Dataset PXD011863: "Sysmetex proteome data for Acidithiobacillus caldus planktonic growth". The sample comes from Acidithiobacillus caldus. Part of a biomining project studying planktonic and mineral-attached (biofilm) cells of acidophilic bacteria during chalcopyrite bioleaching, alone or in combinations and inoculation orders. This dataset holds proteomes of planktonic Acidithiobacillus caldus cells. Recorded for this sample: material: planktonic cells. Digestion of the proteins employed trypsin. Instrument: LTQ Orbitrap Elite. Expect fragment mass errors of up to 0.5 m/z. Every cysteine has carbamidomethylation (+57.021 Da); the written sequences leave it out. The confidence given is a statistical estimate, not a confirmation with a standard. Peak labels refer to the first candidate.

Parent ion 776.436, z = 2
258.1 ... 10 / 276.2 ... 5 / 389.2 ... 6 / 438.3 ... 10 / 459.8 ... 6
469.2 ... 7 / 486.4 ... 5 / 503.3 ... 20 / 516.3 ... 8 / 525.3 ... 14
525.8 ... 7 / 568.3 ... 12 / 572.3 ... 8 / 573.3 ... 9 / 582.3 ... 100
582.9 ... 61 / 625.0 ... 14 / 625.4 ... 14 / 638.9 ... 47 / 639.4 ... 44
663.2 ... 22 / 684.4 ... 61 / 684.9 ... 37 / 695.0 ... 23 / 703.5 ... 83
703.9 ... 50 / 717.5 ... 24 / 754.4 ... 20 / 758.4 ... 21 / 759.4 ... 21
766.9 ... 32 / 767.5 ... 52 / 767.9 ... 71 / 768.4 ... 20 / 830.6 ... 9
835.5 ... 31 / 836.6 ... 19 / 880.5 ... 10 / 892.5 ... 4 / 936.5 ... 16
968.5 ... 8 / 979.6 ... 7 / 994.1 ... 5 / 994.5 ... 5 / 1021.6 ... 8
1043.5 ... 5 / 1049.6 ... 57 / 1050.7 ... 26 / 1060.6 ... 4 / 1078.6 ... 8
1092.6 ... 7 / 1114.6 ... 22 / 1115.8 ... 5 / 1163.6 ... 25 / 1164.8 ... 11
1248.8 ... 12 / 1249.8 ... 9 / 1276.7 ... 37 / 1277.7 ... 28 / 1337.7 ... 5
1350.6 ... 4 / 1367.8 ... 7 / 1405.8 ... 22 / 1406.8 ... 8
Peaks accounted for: y2 (276.2); y3 (389.2); y4 (503.3); y6 (717.5); y7 (880.5); y9 (1114.6); y11 (1367.8); y11^2 (684.4); b4 (438.3); b7 (835.5); b8 (936.5); b9 (1049.6); b9^2 (525.3); b10 (1163.6); b10^2 (582.3); b11 (1276.7); b11^2 (638.9); b12 (1405.8); b12^2 (703.5); y2-H2O (258.1); y4-NH3 (486.4); y11-NH3 (1350.6); a9 (1021.6); p-H2O^2 (767.9); b7 13C (836.6); b9 13C (1050.7); y9 13C (1115.8); b10 13C (1164.8); b11 13C (1277.7); b12 13C (1406.8)
Sequence: ALPRPHYTINIEK
Est. probability: 99%
Chemical formula: C71H114N20O19 | Calculated monoisotopic mass: 1550.8569 Da | Explained intensity: 58% | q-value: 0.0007 | Measured neutral mass: 1550.857 Da